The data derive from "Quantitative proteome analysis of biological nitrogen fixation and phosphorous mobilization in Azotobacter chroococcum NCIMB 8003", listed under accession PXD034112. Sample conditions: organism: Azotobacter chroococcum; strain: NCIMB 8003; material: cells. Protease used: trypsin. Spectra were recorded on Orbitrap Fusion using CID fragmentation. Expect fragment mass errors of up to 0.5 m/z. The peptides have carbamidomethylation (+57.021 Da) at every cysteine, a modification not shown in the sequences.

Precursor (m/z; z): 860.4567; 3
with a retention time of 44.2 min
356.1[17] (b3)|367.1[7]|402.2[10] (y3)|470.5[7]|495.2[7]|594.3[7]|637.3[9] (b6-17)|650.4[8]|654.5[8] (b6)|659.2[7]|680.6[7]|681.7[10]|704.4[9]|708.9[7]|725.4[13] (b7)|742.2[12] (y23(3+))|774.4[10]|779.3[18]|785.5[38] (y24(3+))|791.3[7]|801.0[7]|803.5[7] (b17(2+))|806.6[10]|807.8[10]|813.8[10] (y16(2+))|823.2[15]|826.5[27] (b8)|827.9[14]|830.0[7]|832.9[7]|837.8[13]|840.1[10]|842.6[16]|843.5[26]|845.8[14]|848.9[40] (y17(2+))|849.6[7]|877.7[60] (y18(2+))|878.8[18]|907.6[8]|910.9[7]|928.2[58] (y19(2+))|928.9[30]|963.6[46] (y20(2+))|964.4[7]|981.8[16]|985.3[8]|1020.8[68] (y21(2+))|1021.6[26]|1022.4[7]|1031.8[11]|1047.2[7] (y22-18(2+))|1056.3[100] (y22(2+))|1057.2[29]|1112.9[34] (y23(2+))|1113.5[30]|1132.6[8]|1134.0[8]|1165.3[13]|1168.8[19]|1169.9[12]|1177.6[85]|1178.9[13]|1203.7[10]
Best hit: LIEIANATGADAISHGATGKGNDQVR
How sure: 90%
Modified residues: none
Monoisotopic mass: 2578.3099 Da
Precursor mass error: +14.8 ppm
Cleavages seen: 11 of 25
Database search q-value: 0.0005
Observed mass: 2578.348 Da